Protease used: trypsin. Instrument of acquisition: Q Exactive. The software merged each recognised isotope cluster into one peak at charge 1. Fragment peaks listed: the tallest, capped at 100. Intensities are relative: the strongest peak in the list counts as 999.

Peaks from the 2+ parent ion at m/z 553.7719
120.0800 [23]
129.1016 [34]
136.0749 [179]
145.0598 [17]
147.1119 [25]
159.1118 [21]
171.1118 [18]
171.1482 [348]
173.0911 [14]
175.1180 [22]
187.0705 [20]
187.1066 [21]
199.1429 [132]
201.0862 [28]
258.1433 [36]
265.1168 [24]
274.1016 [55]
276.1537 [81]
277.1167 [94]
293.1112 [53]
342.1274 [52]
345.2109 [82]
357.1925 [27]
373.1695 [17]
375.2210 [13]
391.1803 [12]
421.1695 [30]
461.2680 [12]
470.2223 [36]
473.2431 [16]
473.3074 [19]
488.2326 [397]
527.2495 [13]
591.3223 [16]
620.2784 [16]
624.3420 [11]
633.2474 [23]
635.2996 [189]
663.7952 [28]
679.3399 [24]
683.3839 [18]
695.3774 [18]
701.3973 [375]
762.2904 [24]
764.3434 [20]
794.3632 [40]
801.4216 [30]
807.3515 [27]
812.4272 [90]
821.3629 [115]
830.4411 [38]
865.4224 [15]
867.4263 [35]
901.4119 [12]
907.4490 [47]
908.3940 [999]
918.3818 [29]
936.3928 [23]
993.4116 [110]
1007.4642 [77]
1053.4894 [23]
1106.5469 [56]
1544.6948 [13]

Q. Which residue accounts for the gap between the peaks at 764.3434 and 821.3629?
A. For a gap of 57.0195, the match is glycine (G), with residue mass 57.0215.

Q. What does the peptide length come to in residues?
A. 10 residues.

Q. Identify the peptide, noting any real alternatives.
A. VVSGEFPDEK
Match probability: 99%
Close rivals: none in contention

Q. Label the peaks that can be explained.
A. imm F 120.0800; y1-H2O 129.1016; SG internal 145.0598; y1 147.1119; VS-CO internal 159.1118; a2 171.1482; GE internal 187.0705; VS internal 187.1066; b2 199.1429; y2-H2O 258.1433; SGE internal 274.1016; y2 276.1537; EF internal 277.1167; PDE internal 342.1274; y3-H2O 373.1695; y3 391.1803; SGEF internal 421.1695; y4-H2O 470.2223; y4 488.2326; y5 635.2996; y6 764.3434; y7 821.3629; y8 908.3940; y9 1007.4642

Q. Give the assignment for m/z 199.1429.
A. The peak at m/z 199.1429 is assigned to b2, which represents the first 2 residues (VV), charge 1+.

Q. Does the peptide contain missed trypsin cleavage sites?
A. None were missed.

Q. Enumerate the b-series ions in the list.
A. b2.

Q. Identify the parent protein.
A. Gamma-glutamyl peptidase 1 (GGP1, Q9M0A7), residues 46 to 55.